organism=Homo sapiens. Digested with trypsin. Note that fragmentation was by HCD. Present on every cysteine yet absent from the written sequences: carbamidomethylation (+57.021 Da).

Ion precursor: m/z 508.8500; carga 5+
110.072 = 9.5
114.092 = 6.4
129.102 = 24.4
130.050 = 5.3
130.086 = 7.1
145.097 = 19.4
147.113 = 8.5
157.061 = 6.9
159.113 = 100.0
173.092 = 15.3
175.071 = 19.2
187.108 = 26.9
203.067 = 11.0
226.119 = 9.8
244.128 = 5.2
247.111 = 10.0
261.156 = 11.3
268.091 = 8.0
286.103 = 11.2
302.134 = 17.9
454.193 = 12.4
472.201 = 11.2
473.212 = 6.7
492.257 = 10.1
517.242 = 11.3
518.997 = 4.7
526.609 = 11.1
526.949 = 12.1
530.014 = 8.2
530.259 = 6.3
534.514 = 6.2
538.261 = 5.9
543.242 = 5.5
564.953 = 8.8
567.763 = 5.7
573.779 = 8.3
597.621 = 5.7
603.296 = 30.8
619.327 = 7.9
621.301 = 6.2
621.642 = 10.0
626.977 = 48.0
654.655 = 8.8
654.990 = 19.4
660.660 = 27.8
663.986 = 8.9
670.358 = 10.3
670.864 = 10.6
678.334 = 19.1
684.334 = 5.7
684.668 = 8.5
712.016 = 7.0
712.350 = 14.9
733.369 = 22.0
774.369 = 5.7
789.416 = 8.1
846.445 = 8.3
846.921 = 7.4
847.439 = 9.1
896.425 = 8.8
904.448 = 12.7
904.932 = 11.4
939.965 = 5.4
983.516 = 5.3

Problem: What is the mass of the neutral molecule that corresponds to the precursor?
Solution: Subtract 1.00728 from the m/z and multiply the result by 5: 2539.214 Da.

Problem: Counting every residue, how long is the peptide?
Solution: A total of 23 residues.

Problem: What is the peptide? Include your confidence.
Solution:
1. SVDSTATADDTHKLDHINMNLNK	fairly confident

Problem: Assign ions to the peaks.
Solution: y1 +K 147.113 | y2 +N 261.156 | y5 +MNL 619.327 | y6 +N 733.369 | y7 +I 846.445 | y8 +H 983.516 | y8^2 492.257 | y11^2 +KLD 670.358 | y13^2 +TH 789.416 | y13^3 526.609 | y14^2 +D 846.921 | y14^3 564.953 | y15^2 +D 904.448 | y16^2 +A 939.965 | y16^3 626.977 | y17^3 +T 660.660 | y18^3 +A 684.334 | b2 +SV 187.108 | b3 +D 302.134 | b17^3 603.296 | y1-18 129.102 | y1-17 130.086 | y2-17 244.128 | b5-18 472.201 | b6-18 543.242 | a2 159.113 | internal-TA-28 145.097 | internal-TA 173.092 | internal-DS-28 175.071 | internal-DS 203.067 | imm(H) 110.072 | y13^3 M+1 526.949 | y11^2 M+1 670.864 | y18^3 M+1 684.668